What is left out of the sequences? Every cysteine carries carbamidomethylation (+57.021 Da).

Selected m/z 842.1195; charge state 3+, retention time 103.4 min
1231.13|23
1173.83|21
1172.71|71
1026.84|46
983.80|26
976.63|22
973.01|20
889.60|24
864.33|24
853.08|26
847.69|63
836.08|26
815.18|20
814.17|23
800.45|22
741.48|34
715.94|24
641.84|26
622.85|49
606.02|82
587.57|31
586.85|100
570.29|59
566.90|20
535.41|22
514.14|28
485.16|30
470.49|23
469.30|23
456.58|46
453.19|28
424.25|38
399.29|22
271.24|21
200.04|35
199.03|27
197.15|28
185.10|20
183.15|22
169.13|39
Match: AQAQASLAGLDLAAAPVEPLLAYDR
Match confidence: 90%
Chemical formula: C112H182N30O36 | Precursor error: +1.3 ppm | Bond coverage: 15 of 24 | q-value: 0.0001 | Neutral mass: 2523.337 Da | Residues whose order the peaks leave open: A1-Q2, S6-A8, P16-V17, P19-A22, Y23-R25
Annotated peaks: 183.15 = b2-NH3+, 200.04 = b2+, 271.24 = b3+, 399.29 = b4+, 424.25 = y7++, 453.19 = y3+, 456.58 = b10++, 470.49 = b5+, 514.14 = b11++, 570.29 = b12++, 586.85 = y10++, 606.02 = b13++, 641.84 = b14++, 741.48 = b8+, 847.69 = y7+, 864.33 = y16++, 976.63 = y8+, 1026.84 = b11+, 1172.71 = y10+, 1173.83 = y10+ M+1

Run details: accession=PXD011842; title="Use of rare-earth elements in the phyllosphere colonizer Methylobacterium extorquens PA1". In terms of species, the sample is from Methylorubrum extorquens PA1. The sample: strain: PA1; material: bacterial cells. The peptides result from digestion with trypsin. The peptide ions were fragmented by HCD; the mass spectrometer was Orbitrap Fusion. Fragment tolerance: 0.5 m/z.